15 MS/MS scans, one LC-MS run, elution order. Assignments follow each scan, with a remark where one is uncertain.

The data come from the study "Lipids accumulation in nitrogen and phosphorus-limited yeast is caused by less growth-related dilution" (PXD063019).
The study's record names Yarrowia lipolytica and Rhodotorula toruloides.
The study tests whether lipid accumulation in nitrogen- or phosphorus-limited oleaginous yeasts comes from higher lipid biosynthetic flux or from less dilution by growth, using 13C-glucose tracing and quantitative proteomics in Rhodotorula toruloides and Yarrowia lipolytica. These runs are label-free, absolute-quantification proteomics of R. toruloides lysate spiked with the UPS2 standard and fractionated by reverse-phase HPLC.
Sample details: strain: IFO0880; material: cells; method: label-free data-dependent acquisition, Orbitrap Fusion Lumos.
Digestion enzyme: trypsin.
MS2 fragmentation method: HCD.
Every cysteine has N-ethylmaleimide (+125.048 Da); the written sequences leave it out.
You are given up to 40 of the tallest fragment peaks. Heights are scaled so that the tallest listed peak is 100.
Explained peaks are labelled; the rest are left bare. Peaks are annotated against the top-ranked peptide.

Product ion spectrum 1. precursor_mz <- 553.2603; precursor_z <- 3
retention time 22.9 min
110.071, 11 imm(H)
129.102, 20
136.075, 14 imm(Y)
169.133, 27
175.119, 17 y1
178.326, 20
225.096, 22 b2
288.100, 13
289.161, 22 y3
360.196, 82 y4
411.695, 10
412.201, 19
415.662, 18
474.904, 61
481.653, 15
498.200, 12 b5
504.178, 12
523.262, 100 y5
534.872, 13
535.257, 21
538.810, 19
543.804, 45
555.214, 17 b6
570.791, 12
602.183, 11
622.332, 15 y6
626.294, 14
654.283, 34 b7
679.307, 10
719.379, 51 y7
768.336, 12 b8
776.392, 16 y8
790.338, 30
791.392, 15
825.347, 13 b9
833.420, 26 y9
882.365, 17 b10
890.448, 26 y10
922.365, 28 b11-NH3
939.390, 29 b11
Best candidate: SHSGEGVNGGGPVYAGGR (0.99)

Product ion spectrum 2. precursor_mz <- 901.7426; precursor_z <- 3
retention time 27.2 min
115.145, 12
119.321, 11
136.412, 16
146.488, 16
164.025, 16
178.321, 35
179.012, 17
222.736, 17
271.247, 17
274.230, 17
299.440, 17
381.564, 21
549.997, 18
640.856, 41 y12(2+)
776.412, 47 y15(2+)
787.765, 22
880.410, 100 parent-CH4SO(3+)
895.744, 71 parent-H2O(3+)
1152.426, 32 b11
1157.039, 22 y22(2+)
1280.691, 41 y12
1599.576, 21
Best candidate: DSSTSM[+15.9949]DSHSTPSSPGEASQRPPLTK (0.60)

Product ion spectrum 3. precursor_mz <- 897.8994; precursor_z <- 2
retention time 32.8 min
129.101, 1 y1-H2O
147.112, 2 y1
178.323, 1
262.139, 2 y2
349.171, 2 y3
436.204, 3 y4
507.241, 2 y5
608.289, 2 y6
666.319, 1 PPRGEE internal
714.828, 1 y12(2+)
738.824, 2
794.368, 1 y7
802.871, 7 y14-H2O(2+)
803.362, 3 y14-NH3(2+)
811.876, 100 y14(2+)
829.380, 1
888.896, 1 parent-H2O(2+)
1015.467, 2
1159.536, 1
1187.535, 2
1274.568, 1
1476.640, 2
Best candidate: GDPPRGEEYWTASSDK (0.99)

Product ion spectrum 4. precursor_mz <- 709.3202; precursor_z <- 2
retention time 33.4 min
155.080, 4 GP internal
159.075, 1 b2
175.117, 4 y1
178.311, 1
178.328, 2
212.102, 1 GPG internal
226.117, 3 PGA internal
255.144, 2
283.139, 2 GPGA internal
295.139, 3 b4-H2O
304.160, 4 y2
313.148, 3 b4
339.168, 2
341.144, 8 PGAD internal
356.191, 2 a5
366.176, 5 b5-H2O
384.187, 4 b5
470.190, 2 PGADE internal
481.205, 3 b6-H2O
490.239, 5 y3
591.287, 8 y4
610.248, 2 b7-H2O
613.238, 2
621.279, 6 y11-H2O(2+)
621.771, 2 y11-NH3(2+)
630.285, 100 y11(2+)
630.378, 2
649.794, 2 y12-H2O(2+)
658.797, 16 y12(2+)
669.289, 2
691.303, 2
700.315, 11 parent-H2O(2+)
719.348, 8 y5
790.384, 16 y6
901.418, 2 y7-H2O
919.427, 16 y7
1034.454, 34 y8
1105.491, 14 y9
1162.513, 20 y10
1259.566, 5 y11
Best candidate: TGPGADEAQTWER (0.99)

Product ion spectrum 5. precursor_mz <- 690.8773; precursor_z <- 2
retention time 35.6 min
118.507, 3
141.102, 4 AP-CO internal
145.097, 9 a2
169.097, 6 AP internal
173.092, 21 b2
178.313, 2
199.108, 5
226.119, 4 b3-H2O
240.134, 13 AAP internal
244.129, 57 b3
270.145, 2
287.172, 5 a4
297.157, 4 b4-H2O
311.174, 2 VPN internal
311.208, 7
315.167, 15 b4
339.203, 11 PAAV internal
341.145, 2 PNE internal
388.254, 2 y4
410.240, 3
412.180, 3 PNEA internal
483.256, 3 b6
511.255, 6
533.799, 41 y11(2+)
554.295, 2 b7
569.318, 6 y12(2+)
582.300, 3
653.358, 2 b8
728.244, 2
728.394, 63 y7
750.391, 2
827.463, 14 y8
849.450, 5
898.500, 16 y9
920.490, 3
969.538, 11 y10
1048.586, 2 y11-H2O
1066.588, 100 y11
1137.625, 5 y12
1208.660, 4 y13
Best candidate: TAAAPAAVPNEAVAK (0.99)

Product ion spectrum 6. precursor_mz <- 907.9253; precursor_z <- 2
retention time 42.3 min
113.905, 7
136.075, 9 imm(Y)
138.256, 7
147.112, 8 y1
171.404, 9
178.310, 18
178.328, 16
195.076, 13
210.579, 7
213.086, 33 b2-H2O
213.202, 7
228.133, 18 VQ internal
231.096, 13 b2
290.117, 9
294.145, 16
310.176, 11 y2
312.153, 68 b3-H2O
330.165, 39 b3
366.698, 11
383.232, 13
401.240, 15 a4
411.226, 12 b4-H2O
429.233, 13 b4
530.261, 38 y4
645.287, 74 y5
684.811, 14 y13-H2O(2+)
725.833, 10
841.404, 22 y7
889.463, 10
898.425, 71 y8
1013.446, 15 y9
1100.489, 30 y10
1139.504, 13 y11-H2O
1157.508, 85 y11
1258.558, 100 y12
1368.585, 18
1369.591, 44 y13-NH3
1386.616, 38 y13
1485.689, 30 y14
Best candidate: ETVVQTGSDGPVDGYYK (0.99)

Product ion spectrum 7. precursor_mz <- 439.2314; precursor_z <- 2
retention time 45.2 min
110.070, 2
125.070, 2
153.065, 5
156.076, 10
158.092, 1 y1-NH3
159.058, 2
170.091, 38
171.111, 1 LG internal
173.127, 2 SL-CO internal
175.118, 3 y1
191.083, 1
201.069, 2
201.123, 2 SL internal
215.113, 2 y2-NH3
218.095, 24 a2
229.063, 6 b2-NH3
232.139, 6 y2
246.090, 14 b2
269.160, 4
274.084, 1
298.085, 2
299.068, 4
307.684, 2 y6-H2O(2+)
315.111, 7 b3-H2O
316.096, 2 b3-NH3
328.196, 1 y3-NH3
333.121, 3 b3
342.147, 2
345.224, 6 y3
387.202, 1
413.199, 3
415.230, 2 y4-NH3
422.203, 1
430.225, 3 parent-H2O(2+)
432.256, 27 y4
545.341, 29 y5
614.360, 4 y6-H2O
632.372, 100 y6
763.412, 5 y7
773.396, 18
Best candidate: NMSLSLGR (0.99)

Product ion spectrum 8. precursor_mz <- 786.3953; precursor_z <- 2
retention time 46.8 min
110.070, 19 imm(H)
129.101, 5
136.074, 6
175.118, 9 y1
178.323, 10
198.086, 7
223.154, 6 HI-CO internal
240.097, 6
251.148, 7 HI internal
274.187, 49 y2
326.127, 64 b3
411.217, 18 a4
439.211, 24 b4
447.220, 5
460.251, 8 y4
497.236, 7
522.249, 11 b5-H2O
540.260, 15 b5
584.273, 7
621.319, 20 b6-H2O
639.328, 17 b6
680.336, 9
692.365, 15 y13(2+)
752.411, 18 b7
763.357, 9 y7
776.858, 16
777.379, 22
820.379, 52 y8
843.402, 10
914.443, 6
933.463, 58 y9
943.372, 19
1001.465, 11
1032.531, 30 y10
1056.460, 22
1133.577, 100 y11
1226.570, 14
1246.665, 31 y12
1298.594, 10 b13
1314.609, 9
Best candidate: MGHITVLGTSDADVR (0.99)
Probably co-isolated: GGTEGLLCMHNGEK/2 at m/z 785.85, with y4 447.220, y7 943.372, y8 1056.460, y10 1226.570

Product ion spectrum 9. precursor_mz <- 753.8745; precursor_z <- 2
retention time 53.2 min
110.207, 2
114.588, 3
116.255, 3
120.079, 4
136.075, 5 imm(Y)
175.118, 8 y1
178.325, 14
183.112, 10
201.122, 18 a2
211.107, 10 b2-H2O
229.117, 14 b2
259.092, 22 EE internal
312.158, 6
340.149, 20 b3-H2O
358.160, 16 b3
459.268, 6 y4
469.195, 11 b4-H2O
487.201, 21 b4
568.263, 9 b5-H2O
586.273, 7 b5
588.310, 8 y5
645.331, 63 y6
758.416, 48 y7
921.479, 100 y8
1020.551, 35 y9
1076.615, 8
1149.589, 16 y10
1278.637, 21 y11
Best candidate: EVEEVYLGENGIR (0.99)

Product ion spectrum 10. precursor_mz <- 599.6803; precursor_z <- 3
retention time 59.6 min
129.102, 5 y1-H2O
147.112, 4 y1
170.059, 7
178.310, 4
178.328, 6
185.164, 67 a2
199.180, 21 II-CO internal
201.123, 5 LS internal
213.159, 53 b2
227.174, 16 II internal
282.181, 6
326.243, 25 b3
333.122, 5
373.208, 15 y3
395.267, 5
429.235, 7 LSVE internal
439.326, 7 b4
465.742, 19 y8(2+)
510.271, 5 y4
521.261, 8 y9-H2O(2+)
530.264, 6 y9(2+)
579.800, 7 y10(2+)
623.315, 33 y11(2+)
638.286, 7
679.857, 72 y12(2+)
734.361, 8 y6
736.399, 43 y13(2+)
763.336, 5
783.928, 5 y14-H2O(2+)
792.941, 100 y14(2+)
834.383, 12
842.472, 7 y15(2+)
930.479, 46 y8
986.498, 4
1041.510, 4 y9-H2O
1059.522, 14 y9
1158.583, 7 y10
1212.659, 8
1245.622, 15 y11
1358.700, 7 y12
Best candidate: IVIILSVEPVSHHPEK (0.99)

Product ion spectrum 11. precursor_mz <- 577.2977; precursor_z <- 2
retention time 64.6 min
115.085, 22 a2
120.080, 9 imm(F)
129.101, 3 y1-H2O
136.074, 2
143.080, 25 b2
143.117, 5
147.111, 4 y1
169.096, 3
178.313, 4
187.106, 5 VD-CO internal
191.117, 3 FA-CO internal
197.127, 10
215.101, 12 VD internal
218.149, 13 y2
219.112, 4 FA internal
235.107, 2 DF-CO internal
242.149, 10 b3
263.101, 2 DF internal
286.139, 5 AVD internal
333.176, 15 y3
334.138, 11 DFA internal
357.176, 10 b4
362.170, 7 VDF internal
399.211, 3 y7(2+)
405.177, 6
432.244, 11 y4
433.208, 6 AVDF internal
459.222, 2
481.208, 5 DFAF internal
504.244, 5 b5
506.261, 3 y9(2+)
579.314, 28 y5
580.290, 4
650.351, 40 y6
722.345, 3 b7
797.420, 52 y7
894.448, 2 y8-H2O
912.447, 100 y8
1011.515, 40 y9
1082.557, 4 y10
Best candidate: AAVDFAFVDAK (0.99)

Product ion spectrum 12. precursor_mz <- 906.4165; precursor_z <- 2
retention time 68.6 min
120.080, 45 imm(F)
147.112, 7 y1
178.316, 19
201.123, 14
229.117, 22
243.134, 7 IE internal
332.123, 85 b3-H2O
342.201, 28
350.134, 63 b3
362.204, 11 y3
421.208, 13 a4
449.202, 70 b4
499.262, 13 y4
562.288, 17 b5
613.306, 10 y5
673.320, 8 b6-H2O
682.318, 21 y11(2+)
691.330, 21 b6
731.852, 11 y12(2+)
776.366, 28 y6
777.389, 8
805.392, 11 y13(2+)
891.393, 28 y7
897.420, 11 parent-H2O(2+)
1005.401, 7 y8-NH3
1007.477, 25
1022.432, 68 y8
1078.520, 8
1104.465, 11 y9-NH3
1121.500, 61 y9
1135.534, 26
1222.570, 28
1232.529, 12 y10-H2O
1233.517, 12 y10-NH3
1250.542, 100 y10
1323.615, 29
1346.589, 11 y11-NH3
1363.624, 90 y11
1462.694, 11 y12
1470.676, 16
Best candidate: DSFVIEVMDYNHNTK (0.99)
Probably co-isolated: DIIFTSGATESNNMAIK/2 at m/z 906.44, with b2 229.117, b3 342.201, y7 777.389, y9 1007.477, y10 1078.520, y11 1135.534, y12 1222.570, y13 1323.615

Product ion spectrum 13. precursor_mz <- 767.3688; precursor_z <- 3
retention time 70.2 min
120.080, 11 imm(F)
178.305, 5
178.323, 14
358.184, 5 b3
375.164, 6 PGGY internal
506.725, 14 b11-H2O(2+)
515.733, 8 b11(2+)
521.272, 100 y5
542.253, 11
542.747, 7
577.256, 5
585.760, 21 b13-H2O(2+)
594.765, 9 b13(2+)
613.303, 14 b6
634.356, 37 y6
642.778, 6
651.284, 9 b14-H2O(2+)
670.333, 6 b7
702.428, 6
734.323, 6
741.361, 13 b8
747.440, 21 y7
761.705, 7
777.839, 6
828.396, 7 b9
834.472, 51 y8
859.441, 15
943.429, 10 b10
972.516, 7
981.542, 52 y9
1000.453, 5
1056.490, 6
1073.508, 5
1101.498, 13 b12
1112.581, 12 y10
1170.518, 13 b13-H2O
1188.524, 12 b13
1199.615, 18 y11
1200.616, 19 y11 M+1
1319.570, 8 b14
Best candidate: SRNPSAGASDSASMFSLLPGGYK (0.99)

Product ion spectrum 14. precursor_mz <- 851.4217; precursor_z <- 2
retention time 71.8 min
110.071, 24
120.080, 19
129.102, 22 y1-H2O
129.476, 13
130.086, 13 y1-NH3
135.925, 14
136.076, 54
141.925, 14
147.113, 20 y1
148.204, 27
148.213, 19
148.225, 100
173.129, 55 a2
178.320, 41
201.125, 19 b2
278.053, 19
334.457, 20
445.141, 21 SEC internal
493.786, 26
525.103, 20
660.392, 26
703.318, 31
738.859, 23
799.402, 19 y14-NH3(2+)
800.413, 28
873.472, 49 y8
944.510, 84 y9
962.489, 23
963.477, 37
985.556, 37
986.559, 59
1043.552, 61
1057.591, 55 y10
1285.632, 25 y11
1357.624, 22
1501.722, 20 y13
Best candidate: SISECLADELINAAK (0.90)

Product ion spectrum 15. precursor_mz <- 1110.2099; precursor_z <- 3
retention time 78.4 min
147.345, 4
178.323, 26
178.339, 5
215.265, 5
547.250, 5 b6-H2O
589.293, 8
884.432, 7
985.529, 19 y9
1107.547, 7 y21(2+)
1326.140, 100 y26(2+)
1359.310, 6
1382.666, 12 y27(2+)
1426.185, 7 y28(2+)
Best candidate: STAFASLPPAGDNRDWQTGTGAAAPAFPPGMLR (0.60)